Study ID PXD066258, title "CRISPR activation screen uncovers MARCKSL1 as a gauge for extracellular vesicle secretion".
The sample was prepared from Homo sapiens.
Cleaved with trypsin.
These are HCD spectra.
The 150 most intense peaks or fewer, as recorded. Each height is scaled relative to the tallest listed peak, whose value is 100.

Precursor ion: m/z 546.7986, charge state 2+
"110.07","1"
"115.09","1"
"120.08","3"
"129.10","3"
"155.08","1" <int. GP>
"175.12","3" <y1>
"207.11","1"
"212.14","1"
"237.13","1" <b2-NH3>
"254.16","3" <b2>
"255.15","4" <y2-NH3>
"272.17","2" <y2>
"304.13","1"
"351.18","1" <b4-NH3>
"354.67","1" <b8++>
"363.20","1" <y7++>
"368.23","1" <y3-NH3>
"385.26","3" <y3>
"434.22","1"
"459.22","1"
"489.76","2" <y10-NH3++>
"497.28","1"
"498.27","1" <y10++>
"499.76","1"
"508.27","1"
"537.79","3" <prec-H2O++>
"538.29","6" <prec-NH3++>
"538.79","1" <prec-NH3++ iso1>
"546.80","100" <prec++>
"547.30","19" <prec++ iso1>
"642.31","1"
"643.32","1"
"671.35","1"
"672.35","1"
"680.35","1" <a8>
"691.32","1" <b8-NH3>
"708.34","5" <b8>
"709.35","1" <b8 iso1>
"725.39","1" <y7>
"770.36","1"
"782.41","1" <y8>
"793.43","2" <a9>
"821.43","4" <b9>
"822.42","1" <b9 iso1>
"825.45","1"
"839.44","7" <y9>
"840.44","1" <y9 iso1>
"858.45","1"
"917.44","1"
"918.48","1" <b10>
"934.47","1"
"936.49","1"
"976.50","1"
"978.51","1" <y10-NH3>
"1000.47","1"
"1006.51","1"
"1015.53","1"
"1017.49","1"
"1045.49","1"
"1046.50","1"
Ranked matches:
1. PRGGPGGELPR | high, 99%
Modifications: none
Elemental formula: C46H77N17O14
Calculated monoisotopic mass: 1091.5836 Da
Precursor mass error: -0.9 ppm
Bond coverage: 7 of 10
From protein: Eukaryotic translation initiation factor 4 gamma 1 (EIF4G1, Q04637)
Position in protein: 684-694
Taxon: Homo sapiens
Neutral mass: 1091.583 Da
Termini: one end was not made by the enzyme
Residues whose order the peaks leave open: P5-E8